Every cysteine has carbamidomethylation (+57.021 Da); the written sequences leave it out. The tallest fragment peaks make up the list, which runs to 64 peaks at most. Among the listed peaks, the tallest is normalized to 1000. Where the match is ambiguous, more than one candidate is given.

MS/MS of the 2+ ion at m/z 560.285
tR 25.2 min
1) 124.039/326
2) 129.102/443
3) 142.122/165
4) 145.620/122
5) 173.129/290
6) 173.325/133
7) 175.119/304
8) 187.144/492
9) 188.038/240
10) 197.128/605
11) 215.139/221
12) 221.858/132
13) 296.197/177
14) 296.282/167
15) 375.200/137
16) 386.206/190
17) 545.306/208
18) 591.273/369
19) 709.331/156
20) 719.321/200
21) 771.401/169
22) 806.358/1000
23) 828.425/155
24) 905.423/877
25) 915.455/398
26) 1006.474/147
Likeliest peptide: ITVSQSEAER
Assignment confidence: secure, 99%
Formula: C45H78N14O19 | Matched intensity: 58% | Cleavages seen: 7 of 9 | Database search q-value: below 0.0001 | Measured neutral mass: 1118.555 Da | Order not fixed by the main ion series: S6-E7, A8-E9
Assignments: 175.119 y1, 187.144 a2, 197.128 b2-H2O, 215.139 b2, 296.197 b3-H2O, 375.200 y3, 591.273 y5, 719.321 y6, 806.358 y7, 905.423 y8, 1006.474 y9

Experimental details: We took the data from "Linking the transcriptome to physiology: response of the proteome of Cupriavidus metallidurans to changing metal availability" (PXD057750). The sample derives from Cupriavidus metallidurans CH34. Conditions of this sample: medium: Tris-buffered mineral salt medium with sodium gluconate. Enzyme: trypsin. The instrument was Orbitrap Exploris 480, and the fragmentation method was HCD.